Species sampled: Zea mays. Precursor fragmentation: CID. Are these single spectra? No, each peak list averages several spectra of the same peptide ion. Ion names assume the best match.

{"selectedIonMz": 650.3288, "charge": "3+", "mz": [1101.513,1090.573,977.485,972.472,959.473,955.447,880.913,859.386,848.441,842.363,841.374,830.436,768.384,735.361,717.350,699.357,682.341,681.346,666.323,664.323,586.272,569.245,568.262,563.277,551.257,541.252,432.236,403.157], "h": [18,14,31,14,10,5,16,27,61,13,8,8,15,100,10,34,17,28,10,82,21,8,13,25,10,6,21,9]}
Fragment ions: int. C(+57.02)LE (403.157); y4 (432.236); y5 (563.277); b5-H2O (568.262); b5-NH3 (569.245); b5 (586.272); y6 (664.323); b6-H2O (681.346); y12(2+) (682.341); b6 (699.357); y7-H2O (717.350); y7 (735.361); y8-H2O (830.436); b7-H2O (841.374); b7-NH3 (842.363); y8 (848.441); b7 (859.386); b8-NH3 (955.447); y9-H2O (959.473); b8 (972.472); y9 (977.485); y10 (1090.573); b9 (1101.513)
ID: ETLQNLC(+57.02)LELATMGDLK (confident)
Chemical formula: C82H141N21O29S2 | Monoisotopic mass: 1947.9645 Da | Bonds covered: 9 of 16 | Stretches of unproven order: E1-N5, G14-K17